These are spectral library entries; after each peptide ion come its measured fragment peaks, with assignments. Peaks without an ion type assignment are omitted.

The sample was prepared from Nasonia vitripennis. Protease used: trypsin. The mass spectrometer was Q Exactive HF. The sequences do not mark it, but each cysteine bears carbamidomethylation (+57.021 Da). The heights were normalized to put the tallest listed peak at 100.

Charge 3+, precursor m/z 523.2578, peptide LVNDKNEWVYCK
129.102 72 y1-H2O
130.086 25 y1-NH3
136.076 40 imm Y
147.113 39 y1
159.090 21 imm W
185.164 100 a2
213.160 29 b2
307.142 40 y2
470.206 45 y3
569.274 32 y4
669.796 15 y10-NH3^2+
678.304 30 y10^2+
755.349 14 y5
998.440 17 y7
Conf.: 0.99

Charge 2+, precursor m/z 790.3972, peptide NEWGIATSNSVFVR
120.081 14 imm F
159.092 50 imm W
171.113 4 internal GI
175.119 21 y1
216.098 21 a2
226.083 11 b2-H2O
357.193 9 internal WGI
413.145 4 b3-NH3
421.256 11 y3
430.172 25 b3
470.168 8 b4-NH3
487.194 40 b4
572.282 5 a5
600.278 7 b5
607.361 5 y5
721.405 10 y6
772.365 6 b7
808.432 29 y7
909.480 50 y8
962.509 5 y9-H2O
963.498 5 y9-NH3
980.517 100 y9
1093.601 19 y10
1150.624 63 y11
1336.703 17 y12
Conf.: 0.99

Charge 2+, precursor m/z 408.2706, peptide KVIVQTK
72.081 11 imm V
84.045 4 imm Q-NH3
84.081 64 imm K-NH3
86.097 26 imm L/I
101.071 3 imm Q
101.107 5 a1
129.102 100 y1-H2O
130.086 6 y1-NH3
147.113 13 y1
210.159 3 b2-H2O
211.144 6 b2-NH3
248.160 9 y2
341.217 4 internal IVQ
376.218 8 y3
399.760 16 prec-NH3^2+
475.290 8 y4
588.372 26 y5
687.437 9 y6
Conf.: 0.99

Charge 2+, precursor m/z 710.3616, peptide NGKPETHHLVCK
129.102 76 y1-H2O
186.123 19 internal GK
282.154 7 b3-H2O
283.139 38 b3-NH3
307.142 22 y2
406.213 7 y3
560.779 7 y9^2+
624.825 5 y10^2+
653.333 6 y11^2+
656.360 6 y5
701.857 13 prec-NH3^2+
715.348 6 internal PETHHL
894.462 5 y7
1113.585 7 b10
1120.552 100 y9
Conf.: 0.99

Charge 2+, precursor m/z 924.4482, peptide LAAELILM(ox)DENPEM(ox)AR
185.128 31 b2
201.087 28 internal AE
256.165 24 b3
272.123 26 internal AAE
314.170 37 internal AEL
385.207 94 b4
427.253 25 internal AELI
470.296 27 a5
498.292 99 b5
555.285 36 y5-CH4SO
611.378 65 b6
619.282 75 y5
669.330 24 y6-CH4SO
733.329 41 y6
862.371 24 y7
977.391 55 y8
1060.430 60 y9-CH4SO
1124.427 65 y9
1237.516 100 y10
1286.597 38 y11-CH4SO
1350.591 42 y11
1463.695 24 y12
Conf.: 0.99